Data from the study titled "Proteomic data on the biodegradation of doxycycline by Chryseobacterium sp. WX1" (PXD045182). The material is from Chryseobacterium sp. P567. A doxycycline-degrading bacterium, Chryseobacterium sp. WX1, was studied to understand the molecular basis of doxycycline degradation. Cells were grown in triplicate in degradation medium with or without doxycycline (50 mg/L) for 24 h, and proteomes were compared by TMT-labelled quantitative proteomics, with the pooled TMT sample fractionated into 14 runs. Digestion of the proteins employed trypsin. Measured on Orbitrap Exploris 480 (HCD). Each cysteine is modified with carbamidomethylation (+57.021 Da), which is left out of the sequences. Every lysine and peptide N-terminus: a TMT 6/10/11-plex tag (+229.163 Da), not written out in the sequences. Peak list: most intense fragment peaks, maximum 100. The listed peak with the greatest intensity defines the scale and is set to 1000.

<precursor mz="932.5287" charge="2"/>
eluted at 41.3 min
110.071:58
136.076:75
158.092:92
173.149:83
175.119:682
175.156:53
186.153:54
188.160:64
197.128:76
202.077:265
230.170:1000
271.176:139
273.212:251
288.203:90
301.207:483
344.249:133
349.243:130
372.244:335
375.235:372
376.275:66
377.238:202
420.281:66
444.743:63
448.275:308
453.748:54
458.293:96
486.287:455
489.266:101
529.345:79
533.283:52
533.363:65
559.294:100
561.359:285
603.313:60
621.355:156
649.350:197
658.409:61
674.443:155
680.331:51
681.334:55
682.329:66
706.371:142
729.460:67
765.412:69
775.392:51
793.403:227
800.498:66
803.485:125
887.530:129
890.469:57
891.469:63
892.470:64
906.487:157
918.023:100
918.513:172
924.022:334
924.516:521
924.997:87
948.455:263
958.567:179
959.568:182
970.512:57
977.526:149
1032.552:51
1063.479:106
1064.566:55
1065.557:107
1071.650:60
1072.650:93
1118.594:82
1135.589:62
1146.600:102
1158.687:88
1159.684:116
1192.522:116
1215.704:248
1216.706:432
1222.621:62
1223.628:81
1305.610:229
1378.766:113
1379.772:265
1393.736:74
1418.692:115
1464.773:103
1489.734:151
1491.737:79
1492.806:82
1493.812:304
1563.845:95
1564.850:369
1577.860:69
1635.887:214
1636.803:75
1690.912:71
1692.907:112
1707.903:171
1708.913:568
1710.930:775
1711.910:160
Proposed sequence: AANYGSIASASLGAILR
Assignment confidence: 99%
Modifications: only the fixed ones | Calculated monoisotopic mass: 1863.0417 Da | Precursor mass error: +0.6 ppm | Matched intensity: 46% | Cleavage: one end was not made by the enzyme
Fragment ions: 175.119 y1+, 288.203 y2+, 529.345 y5+, 729.460 y7+, 800.498 y8+, 887.530 y9+, 958.567 y10+, 1071.650 y11+, 1158.687 y12+, 1215.704 y13+, 1378.766 y14+, 1492.806 y15+, 1563.845 y16+, 301.207 b1+, 372.244 b2+, 486.287 b3+, 649.350 b4+, 706.371 b5+, 793.403 b6+, 906.487 b7+, 977.526 b8+, 1135.589 b10+, 1222.621 b11+, 158.092 y1-NH3+, 271.176 y2-NH3+, 775.392 b6-H2O+, 273.212 a1+, 344.249 a2+, 458.293 a3+, 621.355 a4+, 765.412 a6+, 924.022 p-NH3++, 136.076 imm Y, 230.170 intact tag, 924.516 p-NH3++ isotope, 959.568 y10+ isotope, 1159.684 y12+ isotope, 1223.628 b11+ isotope